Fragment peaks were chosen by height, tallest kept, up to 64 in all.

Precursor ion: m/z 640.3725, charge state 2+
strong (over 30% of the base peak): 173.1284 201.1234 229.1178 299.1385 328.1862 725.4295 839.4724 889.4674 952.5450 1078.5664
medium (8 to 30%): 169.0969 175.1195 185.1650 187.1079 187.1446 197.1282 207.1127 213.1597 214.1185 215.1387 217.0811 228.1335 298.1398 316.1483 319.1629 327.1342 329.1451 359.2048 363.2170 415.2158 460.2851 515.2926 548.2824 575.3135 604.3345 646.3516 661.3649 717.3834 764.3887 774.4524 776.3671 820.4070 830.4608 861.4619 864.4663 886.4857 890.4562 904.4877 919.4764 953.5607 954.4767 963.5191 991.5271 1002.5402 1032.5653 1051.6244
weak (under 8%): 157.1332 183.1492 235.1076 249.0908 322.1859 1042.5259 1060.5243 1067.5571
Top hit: DIVLNPLGVPSR (99%)
Mods: none
Formula: C57H98N16O17
Calculated monoisotopic mass: 1278.7296 Da
Precursor error: +0.7 ppm
Explained intensity: 37%
Bonds covered: 7 of 11
Protein: DNA-directed RNA polymerase subunit beta (rpoB, O67762)
Location: 1199-1210
Organism: Aquifex aeolicus
Peptide ends: one end was not made by the enzyme
Order taken from the database: D1-I2, P6-L7, G8-V9, P10-S11
Assignments: y1 (175.1195), a2 (201.1234), b2 (229.1178), b3 (328.1862), y3 (359.2048), y7++ (363.2170), y5 (515.2926), y7 (725.4295), y8 (839.4724), y10 (1051.6244)

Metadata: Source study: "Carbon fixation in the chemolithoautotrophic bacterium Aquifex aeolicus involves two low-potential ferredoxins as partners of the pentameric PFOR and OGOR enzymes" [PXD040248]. The biological source of the sample is Aquifex aeolicus. Sample conditions: strain: VF5; material: cells; medium: SME mineral medium with thiosulfate under H2/CO2; time: late exponential phase; extract: total protein extract (5% SDS), S-Trap digestion. Protease: trypsin. The measurements used Q Exactive as the mass spectrometer and HCD for fragmentation.